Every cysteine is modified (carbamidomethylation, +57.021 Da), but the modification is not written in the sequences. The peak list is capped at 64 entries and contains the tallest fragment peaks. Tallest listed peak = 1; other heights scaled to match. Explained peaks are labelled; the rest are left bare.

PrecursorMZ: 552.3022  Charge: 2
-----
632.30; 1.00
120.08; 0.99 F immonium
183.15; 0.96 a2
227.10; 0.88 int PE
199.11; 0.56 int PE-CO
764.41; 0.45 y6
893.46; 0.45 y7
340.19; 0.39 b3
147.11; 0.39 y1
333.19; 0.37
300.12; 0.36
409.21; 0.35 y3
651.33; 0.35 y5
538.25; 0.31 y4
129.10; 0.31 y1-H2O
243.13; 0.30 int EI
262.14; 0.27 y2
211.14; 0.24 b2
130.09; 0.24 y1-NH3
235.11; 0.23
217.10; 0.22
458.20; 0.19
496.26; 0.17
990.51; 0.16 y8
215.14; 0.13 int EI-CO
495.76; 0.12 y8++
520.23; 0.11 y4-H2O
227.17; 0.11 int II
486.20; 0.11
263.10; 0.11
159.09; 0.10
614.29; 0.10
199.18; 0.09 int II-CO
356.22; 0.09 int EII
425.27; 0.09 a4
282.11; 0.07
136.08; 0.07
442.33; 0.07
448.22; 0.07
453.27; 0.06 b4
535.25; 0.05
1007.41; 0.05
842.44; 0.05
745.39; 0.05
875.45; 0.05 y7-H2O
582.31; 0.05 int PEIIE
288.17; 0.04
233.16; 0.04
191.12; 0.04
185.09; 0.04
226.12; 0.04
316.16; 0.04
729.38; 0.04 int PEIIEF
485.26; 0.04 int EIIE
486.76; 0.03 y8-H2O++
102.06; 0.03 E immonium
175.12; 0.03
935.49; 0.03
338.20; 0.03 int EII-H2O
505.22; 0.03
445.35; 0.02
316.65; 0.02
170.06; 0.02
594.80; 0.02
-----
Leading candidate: IPEIIEFDK - 99%
PTMs: none
Elemental formula: C52H82N10O16
Calculated monoisotopic mass: 1102.5910 Da
Mass error: -1.1 ppm
Matched intensity: 69%
Bonds covered: 8 of 8
Apparently also in the isolation window: FDPIPSDWK (2+), giving 263.10: b2, 333.19: y2, 448.22: y3, 535.25: y4, 632.30: y5, 745.39: y6, 842.44: y7

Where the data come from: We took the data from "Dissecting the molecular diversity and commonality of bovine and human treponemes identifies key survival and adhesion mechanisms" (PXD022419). Sample details: material: cell pellet. Protease for the digest: trypsin. Spectra were acquired on Q Exactive.